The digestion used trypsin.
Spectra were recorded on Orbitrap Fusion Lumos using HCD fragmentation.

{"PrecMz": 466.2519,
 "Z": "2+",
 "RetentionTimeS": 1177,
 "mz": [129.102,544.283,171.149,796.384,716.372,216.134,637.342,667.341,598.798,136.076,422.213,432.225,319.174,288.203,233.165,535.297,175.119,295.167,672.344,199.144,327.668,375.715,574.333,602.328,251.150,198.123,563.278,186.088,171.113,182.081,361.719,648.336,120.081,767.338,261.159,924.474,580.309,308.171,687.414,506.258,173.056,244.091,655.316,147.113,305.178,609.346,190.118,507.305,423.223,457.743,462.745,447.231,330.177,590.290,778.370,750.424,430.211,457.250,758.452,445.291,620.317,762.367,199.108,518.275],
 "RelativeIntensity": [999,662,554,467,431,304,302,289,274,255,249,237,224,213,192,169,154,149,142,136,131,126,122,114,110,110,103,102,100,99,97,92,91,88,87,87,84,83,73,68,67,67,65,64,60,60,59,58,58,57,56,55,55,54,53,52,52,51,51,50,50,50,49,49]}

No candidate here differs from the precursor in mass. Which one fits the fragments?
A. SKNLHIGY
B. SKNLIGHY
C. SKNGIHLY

C
b and y ions that find a matching peak: 8 for A, 7 for B and 11 for C.

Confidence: 0.95
Assigned peaks: 182.081 [y1+] | 295.167 [y2+] | 432.225 [y3+] | 602.328 [y5+] | 716.372 [y6+] | 216.134 [b2+] | 330.177 [b3+] | 637.342 [b6+] | 319.174 [b6++] | 750.424 [b7+] | 375.715 [b7++] | 198.123 [b2-H2O+] | 199.108 [b2-NH3+] | 620.317 [b6-NH3+] | 609.346 [a6+] | 457.250 [p-H2O++] | 457.743 [p-NH3++] | 308.171 [GIH internal] | 422.213 [NGIH internal] | 136.076 [immonium Y]